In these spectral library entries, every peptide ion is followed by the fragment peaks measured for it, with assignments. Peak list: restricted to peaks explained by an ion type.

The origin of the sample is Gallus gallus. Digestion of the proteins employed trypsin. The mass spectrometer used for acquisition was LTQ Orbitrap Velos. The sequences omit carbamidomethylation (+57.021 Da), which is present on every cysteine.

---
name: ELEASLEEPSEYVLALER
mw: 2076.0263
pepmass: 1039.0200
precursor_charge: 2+
mz_array: [102.056, 136.076, 173.129, 175.119, 185.128, 201.087, 201.124, 215.139, 225.124, 243.132, 354.168, 372.177, 417.245, 530.244, 1176.625, 1305.665, 1434.717]
intensity_array: [116, 231, 51, 214, 86, 68, 108, 146, 126, 184, 115, 153, 84, 54, 1000, 418, 332]
ann: ["a(1)", "imm. Y", "internal SL-CO", "y(1)", "internal LA", "internal EA", "internal SL", "a(2)", "b(2)-H2O", "b(2)", "b(3)-H2O", "b(3)", "y(3)", "b(5)", "y(10)", "y(11)", "y(12)"]
How sure: 99%